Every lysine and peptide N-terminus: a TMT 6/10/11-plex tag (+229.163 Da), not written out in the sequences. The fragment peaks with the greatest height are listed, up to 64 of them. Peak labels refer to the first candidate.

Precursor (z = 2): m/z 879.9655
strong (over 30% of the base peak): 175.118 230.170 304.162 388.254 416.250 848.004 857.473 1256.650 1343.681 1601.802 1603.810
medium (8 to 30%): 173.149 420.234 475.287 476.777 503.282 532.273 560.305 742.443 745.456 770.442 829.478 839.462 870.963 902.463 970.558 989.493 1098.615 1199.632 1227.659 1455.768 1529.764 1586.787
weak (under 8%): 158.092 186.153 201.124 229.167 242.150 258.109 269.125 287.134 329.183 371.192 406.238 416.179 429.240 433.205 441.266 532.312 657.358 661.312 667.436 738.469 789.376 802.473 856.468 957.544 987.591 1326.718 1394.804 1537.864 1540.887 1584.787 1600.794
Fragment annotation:
y1-17: 158.092
y1: 175.118
LS internal: 201.124
cleaved tag: 230.170
LQ internal: 242.150
QE internal: 258.109
y2-17: 287.134
y2: 304.162
SLQ internal: 329.183
LQE internal: 371.192
a1: 388.254
y3-17: 416.179
b1: 416.250
y3: 433.205
a2: 475.287
b2: 503.282
y4: 532.273
a3: 532.312
b3: 560.305
b4: 657.358
y5: 661.312
a5: 742.443
b5: 770.442
y6: 789.376
a6: 829.478
b6-18: 839.462
b6: 857.473
parent-18^2: 870.963
y7: 902.463
b7: 970.558
y8: 989.493
b8: 1098.615
y10: 1199.632
b9: 1227.659
y11: 1256.650
b10: 1326.718
y12: 1343.681
b11: 1455.768
Putative IDs: {"WSGPLSLQEVEER": "firm"}
Mass error: +0.8 ppm
Matched intensity: 72%
Bonds covered: 12 of 12
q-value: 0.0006
Measured neutral mass: 1757.916 Da

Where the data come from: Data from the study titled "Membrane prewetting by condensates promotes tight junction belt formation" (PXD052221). Material from Canis lupus familiaris was analysed. Sample details: strain: MDCK-II. The protein sample was treated with trypsin for digestion. The instrument used was Orbitrap Fusion Lumos.